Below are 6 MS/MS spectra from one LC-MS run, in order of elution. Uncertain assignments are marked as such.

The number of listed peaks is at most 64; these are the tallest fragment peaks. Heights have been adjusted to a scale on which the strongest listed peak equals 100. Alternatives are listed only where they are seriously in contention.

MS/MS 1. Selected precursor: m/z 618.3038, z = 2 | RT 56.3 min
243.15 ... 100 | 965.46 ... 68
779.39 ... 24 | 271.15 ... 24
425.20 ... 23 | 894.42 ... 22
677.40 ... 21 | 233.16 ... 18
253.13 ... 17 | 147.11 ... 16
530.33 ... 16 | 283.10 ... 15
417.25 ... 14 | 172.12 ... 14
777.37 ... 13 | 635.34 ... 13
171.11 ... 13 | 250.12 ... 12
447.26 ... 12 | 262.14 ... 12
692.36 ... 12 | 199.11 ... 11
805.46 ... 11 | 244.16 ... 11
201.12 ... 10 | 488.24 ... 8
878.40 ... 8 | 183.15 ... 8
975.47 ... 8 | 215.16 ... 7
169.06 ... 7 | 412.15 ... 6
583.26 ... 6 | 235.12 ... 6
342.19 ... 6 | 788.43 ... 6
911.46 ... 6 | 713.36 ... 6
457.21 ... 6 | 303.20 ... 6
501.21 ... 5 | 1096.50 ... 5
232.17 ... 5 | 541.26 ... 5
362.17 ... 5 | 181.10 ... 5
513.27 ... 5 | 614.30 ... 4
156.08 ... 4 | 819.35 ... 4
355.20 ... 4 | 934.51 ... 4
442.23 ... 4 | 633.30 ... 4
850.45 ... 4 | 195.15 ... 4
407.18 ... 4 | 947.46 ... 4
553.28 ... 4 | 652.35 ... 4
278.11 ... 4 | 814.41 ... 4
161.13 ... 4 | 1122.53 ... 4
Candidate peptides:
  [Delta:H(2)C(2)]-IMADSGPIYDK (0.80)
  something else (0.20)
Fragment matches:
243.15 ... 100 a2 | 965.46 ... 68 y9
779.39 ... 24 y7 | 271.15 ... 24 b2
425.20 ... 23 y3 | 894.42 ... 22 y8
677.40 ... 21 ? | 233.16 ... 18 ?
253.13 ... 17 ? | 147.11 ... 16 y1
530.33 ... 16 ? | 283.10 ... 15 ?
417.25 ... 14 ? | 172.12 ... 14 ?
777.37 ... 13 ? | 635.34 ... 13 y5
171.11 ... 13 ? | 250.12 ... 12 ?
447.26 ... 12 ? | 262.14 ... 12 y2
692.36 ... 12 y6 | 199.11 ... 11 ?
805.46 ... 11 ? | 244.16 ... 11 ?
201.12 ... 10 ? | 488.24 ... 8 ?
878.40 ... 8 ? | 183.15 ... 8 ?
975.47 ... 8 ? | 215.16 ... 7 ?
169.06 ... 7 ? | 412.15 ... 6 ?
583.26 ... 6 b6-18 | 235.12 ... 6 ?
342.19 ... 6 b3 | 788.43 ... 6 ?
911.46 ... 6 ? | 713.36 ... 6 ?
457.21 ... 6 b4 | 303.20 ... 6 ?
501.21 ... 5 ? | 1096.50 ... 5 y10
232.17 ... 5 ? | 541.26 ... 5 ?
362.17 ... 5 ? | 181.10 ... 5 ?
513.27 ... 5 ? | 614.30 ... 4 ?
156.08 ... 4 ? | 819.35 ... 4 ?
355.20 ... 4 internal SGPI | 934.51 ... 4 ?
442.23 ... 4 ? | 633.30 ... 4 ?
850.45 ... 4 ? | 195.15 ... 4 ?
407.18 ... 4 ? | 947.46 ... 4 ?
553.28 ... 4 ? | 652.35 ... 4 ?
278.11 ... 4 ? | 814.41 ... 4 ?
161.13 ... 4 ? | 1122.53 ... 4 ?

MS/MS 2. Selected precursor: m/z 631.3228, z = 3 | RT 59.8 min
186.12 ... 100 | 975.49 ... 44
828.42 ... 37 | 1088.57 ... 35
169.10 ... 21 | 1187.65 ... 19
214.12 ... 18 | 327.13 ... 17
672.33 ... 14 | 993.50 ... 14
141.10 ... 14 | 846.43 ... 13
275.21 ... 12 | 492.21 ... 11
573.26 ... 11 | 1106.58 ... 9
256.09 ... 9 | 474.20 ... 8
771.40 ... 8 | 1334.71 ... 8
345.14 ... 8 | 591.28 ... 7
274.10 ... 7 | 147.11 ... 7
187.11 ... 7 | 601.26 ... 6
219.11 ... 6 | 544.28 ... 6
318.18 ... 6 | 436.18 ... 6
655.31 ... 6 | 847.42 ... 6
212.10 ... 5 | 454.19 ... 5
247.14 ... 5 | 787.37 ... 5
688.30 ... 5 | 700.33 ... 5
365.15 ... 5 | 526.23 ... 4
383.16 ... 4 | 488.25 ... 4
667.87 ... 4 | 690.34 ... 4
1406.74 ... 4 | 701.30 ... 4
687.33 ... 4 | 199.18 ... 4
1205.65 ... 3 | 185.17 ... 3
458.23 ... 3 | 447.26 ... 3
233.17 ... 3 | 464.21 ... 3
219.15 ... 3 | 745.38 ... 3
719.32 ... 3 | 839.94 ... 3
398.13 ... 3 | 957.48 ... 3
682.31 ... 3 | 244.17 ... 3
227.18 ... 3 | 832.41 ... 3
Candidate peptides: no reliable match

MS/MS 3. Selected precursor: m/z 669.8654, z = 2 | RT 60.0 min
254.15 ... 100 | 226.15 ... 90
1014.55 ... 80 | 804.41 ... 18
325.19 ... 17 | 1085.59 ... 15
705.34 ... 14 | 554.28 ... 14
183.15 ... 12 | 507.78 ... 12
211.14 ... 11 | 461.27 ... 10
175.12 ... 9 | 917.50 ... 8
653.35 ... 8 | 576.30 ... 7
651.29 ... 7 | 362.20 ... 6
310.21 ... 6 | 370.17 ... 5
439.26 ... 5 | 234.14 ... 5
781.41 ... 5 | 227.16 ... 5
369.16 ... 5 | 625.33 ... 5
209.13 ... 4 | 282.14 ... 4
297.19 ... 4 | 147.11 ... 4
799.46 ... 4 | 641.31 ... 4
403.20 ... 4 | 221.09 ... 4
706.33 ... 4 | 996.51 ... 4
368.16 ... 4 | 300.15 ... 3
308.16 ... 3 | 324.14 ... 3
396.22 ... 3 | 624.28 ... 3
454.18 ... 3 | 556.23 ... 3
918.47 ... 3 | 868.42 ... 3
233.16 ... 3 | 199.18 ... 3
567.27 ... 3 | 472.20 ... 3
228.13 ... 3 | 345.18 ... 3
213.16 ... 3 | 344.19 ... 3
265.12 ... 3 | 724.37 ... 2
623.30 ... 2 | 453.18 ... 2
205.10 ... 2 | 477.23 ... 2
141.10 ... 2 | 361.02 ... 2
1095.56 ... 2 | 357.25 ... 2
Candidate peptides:
  [Delta:H(2)C(2)]-NLAPLVEDVQSK (0.85)
  something else (0.15)
Theoretical neutral mass: 1337.7191 Da | Precursor mass error: -2.1 ppm | Protein's organism: Mus musculus
Fragment matches:
254.15 ... 100 b2 | 226.15 ... 90 a2
1014.55 ... 80 y9 | 804.41 ... 18 y7
325.19 ... 17 b3 | 1085.59 ... 15 y10
705.34 ... 14 y6 | 554.28 ... 14 internal PLVED
183.15 ... 12 internal PL-28 | 507.78 ... 12 y9(2+)
211.14 ... 11 internal PL | 461.27 ... 10 y4
175.12 ... 9 ? | 917.50 ... 8 y8
653.35 ... 8 internal PLVEDV | 576.30 ... 7 y5
651.29 ... 7 ? | 362.20 ... 6 y3
310.21 ... 6 internal PLV | 370.17 ... 5 ?
439.26 ... 5 internal PLVE | 234.14 ... 5 y2
781.41 ... 5 ? | 227.16 ... 5 a2 M+1
369.16 ... 5 ? | 625.33 ... 5 ?
209.13 ... 4 ? | 282.14 ... 4 ?
297.19 ... 4 a3 | 147.11 ... 4 y1
799.46 ... 4 ? | 641.31 ... 4 ?
403.20 ... 4 ? | 221.09 ... 4 ?
706.33 ... 4 ? | 996.51 ... 4 ?
368.16 ... 4 ? | 300.15 ... 3 ?
308.16 ... 3 b3-17 | 324.14 ... 3 ?
396.22 ... 3 ? | 624.28 ... 3 ?
454.18 ... 3 ? | 556.23 ... 3 ?
918.47 ... 3 ? | 868.42 ... 3 ?
233.16 ... 3 ? | 199.18 ... 3 ?
567.27 ... 3 ? | 472.20 ... 3 internal EDVQ
228.13 ... 3 internal VQ | 345.18 ... 3 y3-17
213.16 ... 3 internal LV | 344.19 ... 3 y3-18
265.12 ... 3 ? | 724.37 ... 2 ?
623.30 ... 2 ? | 453.18 ... 2 ?
205.10 ... 2 ? | 477.23 ... 2 ?
141.10 ... 2 ? | 361.02 ... 2 ?
1095.56 ... 2 ? | 357.25 ... 2 ?

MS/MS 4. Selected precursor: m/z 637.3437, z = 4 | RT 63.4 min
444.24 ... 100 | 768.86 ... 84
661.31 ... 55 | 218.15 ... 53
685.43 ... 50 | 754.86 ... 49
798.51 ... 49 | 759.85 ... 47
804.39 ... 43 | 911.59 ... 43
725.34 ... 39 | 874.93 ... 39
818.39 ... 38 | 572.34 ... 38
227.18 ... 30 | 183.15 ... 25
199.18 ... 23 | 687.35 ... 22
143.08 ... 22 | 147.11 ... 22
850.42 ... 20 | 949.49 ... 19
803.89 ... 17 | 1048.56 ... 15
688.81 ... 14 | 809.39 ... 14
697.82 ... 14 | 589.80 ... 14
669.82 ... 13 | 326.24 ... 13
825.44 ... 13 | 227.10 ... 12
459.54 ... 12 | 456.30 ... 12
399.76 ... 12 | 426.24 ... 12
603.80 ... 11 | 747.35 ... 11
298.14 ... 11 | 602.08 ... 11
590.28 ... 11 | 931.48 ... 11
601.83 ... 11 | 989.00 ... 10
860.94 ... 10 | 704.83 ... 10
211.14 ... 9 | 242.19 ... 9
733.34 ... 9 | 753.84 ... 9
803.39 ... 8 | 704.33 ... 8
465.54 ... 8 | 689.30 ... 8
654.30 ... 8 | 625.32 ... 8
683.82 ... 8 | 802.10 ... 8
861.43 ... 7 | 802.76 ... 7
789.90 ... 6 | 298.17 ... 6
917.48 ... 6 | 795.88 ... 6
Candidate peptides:
  AAPLSLC[Carbamidomethyl]ALTAVDQSVLLLKPEAK + a calcium ion in place of two protons (+37.947 Da) (site open) (0.40)
  something else (0.60)
Fragment matches:
444.24 ... 100 y4 | 768.86 ... 84 ?
661.31 ... 55 ? | 218.15 ... 53 y2
685.43 ... 50 y6 | 754.86 ... 49 ?
798.51 ... 49 y7 | 759.85 ... 47 ?
804.39 ... 43 ? | 911.59 ... 43 y8
725.34 ... 39 ? | 874.93 ... 39 ?
818.39 ... 38 ? | 572.34 ... 38 y5
227.18 ... 30 ? | 183.15 ... 25 ?
199.18 ... 23 ? | 687.35 ... 22 ?
143.08 ... 22 b2 | 147.11 ... 22 y1
850.42 ... 20 ? | 949.49 ... 19 ?
803.89 ... 17 ? | 1048.56 ... 15 ?
688.81 ... 14 ? | 809.39 ... 14 ?
697.82 ... 14 ? | 589.80 ... 14 ?
669.82 ... 13 ? | 326.24 ... 13 internal VLL
825.44 ... 13 y15(2+) | 227.10 ... 12 ?
459.54 ... 12 ? | 456.30 ... 12 y8(2+)
399.76 ... 12 y7(2+) | 426.24 ... 12 y4-18
603.80 ... 11 ? | 747.35 ... 11 ?
298.14 ... 11 ? | 602.08 ... 11 y22(4+) M+1
590.28 ... 11 ? | 931.48 ... 11 ?
601.83 ... 11 y22(4+) | 989.00 ... 10 y18-17(2+)
860.94 ... 10 ? | 704.83 ... 10 ?
211.14 ... 9 ? | 242.19 ... 9 ?
733.34 ... 9 ? | 753.84 ... 9 ?
803.39 ... 8 ? | 704.33 ... 8 ?
465.54 ... 8 ? | 689.30 ... 8 ?
654.30 ... 8 ? | 625.32 ... 8 ?
683.82 ... 8 ? | 802.10 ... 8 y22(3+)
861.43 ... 7 ? | 802.76 ... 7 ?
789.90 ... 6 ? | 298.17 ... 6 internal PLS
917.48 ... 6 ? | 795.88 ... 6 ?

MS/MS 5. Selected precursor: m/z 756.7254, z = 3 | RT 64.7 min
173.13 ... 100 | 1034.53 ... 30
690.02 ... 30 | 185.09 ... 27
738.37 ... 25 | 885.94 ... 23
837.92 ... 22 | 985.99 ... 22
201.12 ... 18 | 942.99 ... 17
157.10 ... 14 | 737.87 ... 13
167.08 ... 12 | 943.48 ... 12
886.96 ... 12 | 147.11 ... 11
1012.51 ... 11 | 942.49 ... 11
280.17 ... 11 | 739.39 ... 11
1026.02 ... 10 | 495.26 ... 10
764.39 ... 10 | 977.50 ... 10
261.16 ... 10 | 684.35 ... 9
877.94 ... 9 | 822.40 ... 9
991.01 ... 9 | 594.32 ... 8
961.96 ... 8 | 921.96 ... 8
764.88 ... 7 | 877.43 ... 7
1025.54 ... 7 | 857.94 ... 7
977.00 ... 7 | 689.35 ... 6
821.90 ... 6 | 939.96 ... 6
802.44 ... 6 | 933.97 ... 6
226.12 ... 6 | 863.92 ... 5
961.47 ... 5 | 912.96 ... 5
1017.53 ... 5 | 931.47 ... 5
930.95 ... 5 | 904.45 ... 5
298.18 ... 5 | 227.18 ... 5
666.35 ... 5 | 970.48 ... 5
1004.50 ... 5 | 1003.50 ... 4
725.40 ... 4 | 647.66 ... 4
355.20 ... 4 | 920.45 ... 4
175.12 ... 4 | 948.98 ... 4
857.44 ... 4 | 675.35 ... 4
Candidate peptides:
  SLPSLGWALPALTTLDVSFNK + a calcium ion in place of two protons (+37.947 Da) (site open) (0.90)
Protein's organism: Mus musculus
Fragment matches:
173.13 ... 100 a2 | 1034.53 ... 30 y19(2+)
690.02 ... 30 y19(3+) | 185.09 ... 27 internal PS
738.37 ... 25 ? | 885.94 ... 23 y16(2+)
837.92 ... 22 ? | 985.99 ... 22 y18(2+)
201.12 ... 18 b2 | 942.99 ... 17 y17(2+) M+1
157.10 ... 14 internal PS-28 | 737.87 ... 13 ?
167.08 ... 12 internal PS-18 | 943.48 ... 12 ?
886.96 ... 12 ? | 147.11 ... 11 y1
1012.51 ... 11 ? | 942.49 ... 11 y17(2+)
280.17 ... 11 b3-18 | 739.39 ... 11 ?
1026.02 ... 10 y19-17(2+) | 495.26 ... 10 y4
764.39 ... 10 y14(2+) | 977.50 ... 10 y18-17(2+)
261.16 ... 10 y2 | 684.35 ... 9 ?
877.94 ... 9 y16-17(2+) M+1 | 822.40 ... 9 ?
991.01 ... 9 ? | 594.32 ... 8 y5
961.96 ... 8 ? | 921.96 ... 8 ?
764.88 ... 7 ? | 877.43 ... 7 y16-17(2+)
1025.54 ... 7 y19-18(2+) | 857.94 ... 7 y15(2+) M+1
977.00 ... 7 y18-18(2+) | 689.35 ... 6 ?
821.90 ... 6 ? | 939.96 ... 6 ?
802.44 ... 6 ? | 933.97 ... 6 y17-17(2+)
226.12 ... 6 ? | 863.92 ... 5 ?
961.47 ... 5 ? | 912.96 ... 5 ?
1017.53 ... 5 ? | 931.47 ... 5 ?
930.95 ... 5 ? | 904.45 ... 5 ?
298.18 ... 5 b3 | 227.18 ... 5 ?
666.35 ... 5 ? | 970.48 ... 5 ?
1004.50 ... 5 ? | 1003.50 ... 4 ?
725.40 ... 4 ? | 647.66 ... 4 ?
355.20 ... 4 internal PSLG | 920.45 ... 4 ?
175.12 ... 4 ? | 948.98 ... 4 ?
857.44 ... 4 y15(2+) | 675.35 ... 4 ?

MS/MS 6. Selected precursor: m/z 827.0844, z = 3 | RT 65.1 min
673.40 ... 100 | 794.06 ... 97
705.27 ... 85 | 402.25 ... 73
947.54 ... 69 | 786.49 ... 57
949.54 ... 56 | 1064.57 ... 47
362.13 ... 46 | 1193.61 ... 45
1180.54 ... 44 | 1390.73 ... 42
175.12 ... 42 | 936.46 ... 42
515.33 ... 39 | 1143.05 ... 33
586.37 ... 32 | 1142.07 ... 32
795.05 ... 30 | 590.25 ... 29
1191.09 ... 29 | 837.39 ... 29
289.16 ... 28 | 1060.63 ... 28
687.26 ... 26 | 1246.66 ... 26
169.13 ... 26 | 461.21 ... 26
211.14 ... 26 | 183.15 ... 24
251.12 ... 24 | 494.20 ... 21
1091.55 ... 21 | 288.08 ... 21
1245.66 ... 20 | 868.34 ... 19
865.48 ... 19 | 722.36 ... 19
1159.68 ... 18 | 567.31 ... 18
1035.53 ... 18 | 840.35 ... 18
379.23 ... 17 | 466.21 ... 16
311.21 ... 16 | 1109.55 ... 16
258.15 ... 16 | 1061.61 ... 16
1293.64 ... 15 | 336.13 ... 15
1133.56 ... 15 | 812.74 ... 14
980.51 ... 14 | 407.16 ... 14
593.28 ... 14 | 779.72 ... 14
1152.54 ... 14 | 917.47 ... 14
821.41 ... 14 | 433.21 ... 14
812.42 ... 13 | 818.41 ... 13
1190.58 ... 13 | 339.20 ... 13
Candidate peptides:
  VPTANLENVLPLAEDFTEILSR with a calcium ion in place of two protons (+37.947 Da) (unlocalised) (0.40)
  something else (0.60)
Fragment matches:
673.40 ... 100 ? | 794.06 ... 97 y21(3+)
705.27 ... 85 ? | 402.25 ... 73 ?
947.54 ... 69 ? | 786.49 ... 57 ?
949.54 ... 56 ? | 1064.57 ... 47 ?
362.13 ... 46 ? | 1193.61 ... 45 ?
1180.54 ... 44 ? | 1390.73 ... 42 y12
175.12 ... 42 y1 | 936.46 ... 42 ?
515.33 ... 39 ? | 1143.05 ... 33 ?
586.37 ... 32 ? | 1142.07 ... 32 y20(2+)
795.05 ... 30 ? | 590.25 ... 29 ?
1191.09 ... 29 y21(2+) M+1 | 837.39 ... 29 ?
289.16 ... 28 ? | 1060.63 ... 28 ?
687.26 ... 26 ? | 1246.66 ... 26 ?
169.13 ... 26 a2 | 461.21 ... 26 ?
211.14 ... 26 ? | 183.15 ... 24 ?
251.12 ... 24 ? | 494.20 ... 21 ?
1091.55 ... 21 y19(2+) | 288.08 ... 21 ?
1245.66 ... 20 ? | 868.34 ... 19 ?
865.48 ... 19 y7 | 722.36 ... 19 ?
1159.68 ... 18 ? | 567.31 ... 18 ?
1035.53 ... 18 ? | 840.35 ... 18 ?
379.23 ... 17 ? | 466.21 ... 16 ?
311.21 ... 16 ? | 1109.55 ... 16 y9
258.15 ... 16 ? | 1061.61 ... 16 ?
1293.64 ... 15 ? | 336.13 ... 15 ?
1133.56 ... 15 y20-17(2+) | 812.74 ... 14 ?
980.51 ... 14 y8 | 407.16 ... 14 ?
593.28 ... 14 ? | 779.72 ... 14 ?
1152.54 ... 14 ? | 917.47 ... 14 ?
821.41 ... 14 p-17(3+) | 433.21 ... 14 ?
812.42 ... 13 ? | 818.41 ... 13 ?
1190.58 ... 13 y21(2+) | 339.20 ... 13 ?

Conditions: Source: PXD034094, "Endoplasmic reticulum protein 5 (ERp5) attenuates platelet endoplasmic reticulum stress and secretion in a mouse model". The sample derives from Mus musculus. Proteins were cut into peptides with trypsin. Fragmentation: HCD; instrument: Q Exactive HF.